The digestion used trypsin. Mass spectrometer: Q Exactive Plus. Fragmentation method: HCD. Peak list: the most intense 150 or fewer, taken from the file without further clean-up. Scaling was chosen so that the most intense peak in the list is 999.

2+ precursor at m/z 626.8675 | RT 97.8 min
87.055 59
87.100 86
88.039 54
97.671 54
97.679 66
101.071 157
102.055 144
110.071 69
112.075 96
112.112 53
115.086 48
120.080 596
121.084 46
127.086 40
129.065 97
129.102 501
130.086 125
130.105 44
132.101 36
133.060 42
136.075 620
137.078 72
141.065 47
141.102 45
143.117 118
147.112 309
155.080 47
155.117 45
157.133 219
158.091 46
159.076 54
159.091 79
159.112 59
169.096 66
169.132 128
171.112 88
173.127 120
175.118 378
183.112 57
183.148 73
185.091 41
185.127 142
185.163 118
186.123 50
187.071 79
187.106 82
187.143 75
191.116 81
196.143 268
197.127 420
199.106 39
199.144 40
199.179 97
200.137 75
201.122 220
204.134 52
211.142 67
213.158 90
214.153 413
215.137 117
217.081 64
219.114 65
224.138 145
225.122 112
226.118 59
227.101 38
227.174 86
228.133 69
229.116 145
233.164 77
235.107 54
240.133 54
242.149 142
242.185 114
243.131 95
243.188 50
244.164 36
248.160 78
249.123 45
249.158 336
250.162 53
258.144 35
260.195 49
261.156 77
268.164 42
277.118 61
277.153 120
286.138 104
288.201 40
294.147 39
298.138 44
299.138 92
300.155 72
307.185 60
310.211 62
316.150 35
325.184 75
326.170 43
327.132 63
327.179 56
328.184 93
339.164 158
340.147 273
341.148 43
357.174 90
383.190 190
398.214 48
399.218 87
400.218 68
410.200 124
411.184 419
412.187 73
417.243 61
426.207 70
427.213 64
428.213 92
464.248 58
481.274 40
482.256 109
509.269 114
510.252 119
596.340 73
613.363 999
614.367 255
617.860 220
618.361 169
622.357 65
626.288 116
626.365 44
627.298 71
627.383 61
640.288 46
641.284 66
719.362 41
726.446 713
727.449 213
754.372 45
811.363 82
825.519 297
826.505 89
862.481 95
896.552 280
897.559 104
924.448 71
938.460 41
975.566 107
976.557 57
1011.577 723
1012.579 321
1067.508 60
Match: QLDAVLPVIER (firm, 99%)
Mods: none
Chemical formula: C56H97N15O17
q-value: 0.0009
Stretches of unproven order: Q1-L2, P7-V8, I9-E10
Identified fragments: y1 +R 175.118; y3 +IE 417.243; y5 +PV 613.363; y5++ 307.185; y6 +L 726.446; y7 +V 825.519; y8 +A 896.552; y9 +D 1011.577; b2 +QL 242.149; b3 +D 357.174; b4 +A 428.213; y1-NH3 158.091; y5-NH3 596.340; b2-H2O 224.138; b2-NH3 225.122; b3-H2O 339.164; b3-NH3 340.147; b4-H2O 410.200; b4-NH3 411.184; b5-H2O 509.269; b5-NH3 510.252; b6-H2O 622.357; a1 101.071; a2 214.153; a4 400.218; parent-H2O++ 617.860; int AV-CO 143.117; int DA-CO 159.076; int PV-CO 169.132; int AV 171.112; int LP-CO 183.148; int VL-CO 185.163; int DA 187.071; int PV 197.127; int LD-CO 201.122; int LP 211.142; int VL 213.158; int IE-CO 215.137; int LD 229.116; int IE 243.131; int DAV 286.138; int LDA 300.155; int VLP 310.211; int LDAV 399.218; imm. D 88.039; imm. E 102.055; b3-NH3 13C 341.148; b4-NH3 13C 412.187; y5 13C 614.367; parent-H2O++ 13C 618.361; y6 13C 727.449; y8 13C 897.559; y9 13C 1012.579